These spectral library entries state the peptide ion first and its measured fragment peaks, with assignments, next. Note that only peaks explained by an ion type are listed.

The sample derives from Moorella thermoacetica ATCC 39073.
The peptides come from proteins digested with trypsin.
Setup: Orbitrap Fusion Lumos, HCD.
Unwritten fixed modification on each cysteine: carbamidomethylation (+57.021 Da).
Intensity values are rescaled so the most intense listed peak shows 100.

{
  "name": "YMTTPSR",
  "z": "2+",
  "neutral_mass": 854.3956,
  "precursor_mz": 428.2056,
  "data": [[561.300, 100, "y_5"], [136.076, 67, "immonium Y"], [267.116, 46, "a_2"], [692.341, 29, "y_6"], [175.120, 29, "y_1"], [359.204, 28, "y_3"], [342.177, 25, "y_3-NH3"], [460.253, 15, "y_4"], [674.331, 11, "y_6-H2O"], [543.289, 7, "y_5-H2O"], [158.092, 6, "y_1-NH3"], [185.092, 6, "internal PS"], [295.111, 6, "b_2"]]
}
ID confidence: 0.99

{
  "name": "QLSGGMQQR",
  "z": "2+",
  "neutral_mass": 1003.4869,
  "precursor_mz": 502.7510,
  "data": [[175.119, 100, "y_1"], [763.352, 98, "y_7"], [676.320, 31, "y_6"], [493.745, 28, "precursor-H2O²⁺"], [214.155, 22, "a_2"], [619.299, 18, "y_5"], [431.238, 17, "y_3"], [158.092, 17, "y_1-NH3"], [225.123, 14, "b_2-NH3"], [562.278, 11, "y_4"]]
}
ID confidence: 0.99